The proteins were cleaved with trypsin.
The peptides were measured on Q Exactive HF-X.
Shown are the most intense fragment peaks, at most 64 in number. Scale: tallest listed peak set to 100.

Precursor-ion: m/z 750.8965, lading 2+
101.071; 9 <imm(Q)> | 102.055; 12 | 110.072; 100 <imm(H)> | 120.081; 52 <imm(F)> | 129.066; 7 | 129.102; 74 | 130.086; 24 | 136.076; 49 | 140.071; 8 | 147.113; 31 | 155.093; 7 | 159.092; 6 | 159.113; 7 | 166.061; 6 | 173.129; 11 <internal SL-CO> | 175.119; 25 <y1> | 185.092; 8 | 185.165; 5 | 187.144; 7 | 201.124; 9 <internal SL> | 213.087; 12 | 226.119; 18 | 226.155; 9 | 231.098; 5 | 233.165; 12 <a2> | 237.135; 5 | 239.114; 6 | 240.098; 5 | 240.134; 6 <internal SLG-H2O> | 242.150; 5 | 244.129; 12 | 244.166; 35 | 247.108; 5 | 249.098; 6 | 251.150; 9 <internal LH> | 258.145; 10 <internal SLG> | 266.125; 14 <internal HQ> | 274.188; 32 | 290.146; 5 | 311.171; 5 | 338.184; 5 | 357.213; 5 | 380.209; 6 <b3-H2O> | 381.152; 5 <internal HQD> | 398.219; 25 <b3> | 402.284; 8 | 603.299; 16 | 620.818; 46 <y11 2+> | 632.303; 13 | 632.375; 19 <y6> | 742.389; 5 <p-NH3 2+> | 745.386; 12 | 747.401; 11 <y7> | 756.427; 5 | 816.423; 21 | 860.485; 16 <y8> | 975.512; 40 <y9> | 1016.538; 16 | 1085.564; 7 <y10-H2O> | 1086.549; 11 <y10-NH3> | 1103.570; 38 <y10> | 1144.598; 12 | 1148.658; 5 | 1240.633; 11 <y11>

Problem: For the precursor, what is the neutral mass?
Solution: 1499.778 Da, from (m/z − 1.00728) × 2.

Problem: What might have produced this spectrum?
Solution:
- FLHQDIDSSLGIR	99%

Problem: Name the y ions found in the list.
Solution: y1, y6, y7, y8, y9, y10 and y11.